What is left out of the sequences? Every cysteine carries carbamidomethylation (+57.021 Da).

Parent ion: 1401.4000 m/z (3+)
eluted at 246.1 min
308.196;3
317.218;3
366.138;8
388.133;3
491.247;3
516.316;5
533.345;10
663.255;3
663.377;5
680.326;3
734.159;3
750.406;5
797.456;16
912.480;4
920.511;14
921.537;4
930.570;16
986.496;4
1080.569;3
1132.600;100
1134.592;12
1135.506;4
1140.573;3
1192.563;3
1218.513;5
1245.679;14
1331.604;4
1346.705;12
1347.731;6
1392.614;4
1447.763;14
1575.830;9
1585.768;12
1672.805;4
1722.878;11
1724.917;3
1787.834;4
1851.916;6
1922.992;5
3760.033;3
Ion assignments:
- 317.218: y3 +GLK
- 516.316: y5 +QA
- 663.377: y6 +F
- 750.406: y7 +S
- 920.511: y9 +GI
- 1132.600: y11 +PD
- 1245.679: y12 +I
- 1346.705: y13 +T
- 1447.763: y14 +T
- 1575.830: y15 +Q
- 1722.878: y16 +F
- 1851.916: y17 +E
- 1922.992: y18 +A
- 930.570: b9
- 308.196: internal PPI
- 388.133: internal EEE
Assignment: GLNLPKPPIPPQVEEEYYTIAEFQTTIPDGISFQAGLK picked at isotope +1 (highly likely, 85%); or another sequence or form (less likely, 15%)
Modifications: none
Elemental formula: C195H298N44O59
Matched intensity: 64%
Organism: Homo sapiens

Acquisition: Species of origin: Homo sapiens. The sample: strain: OVISE; material: cultured cells; genotype: ARID1A mutant with tet-inducible wild-type ARID1A; treatment: doxycycline (ARID1A induction); dose: 1 µg/ml; time: 96 h; medium: RPMI 1640 with 10% fetal calf serum. Digested with trypsin. Spectra were acquired by HCD fragmentation.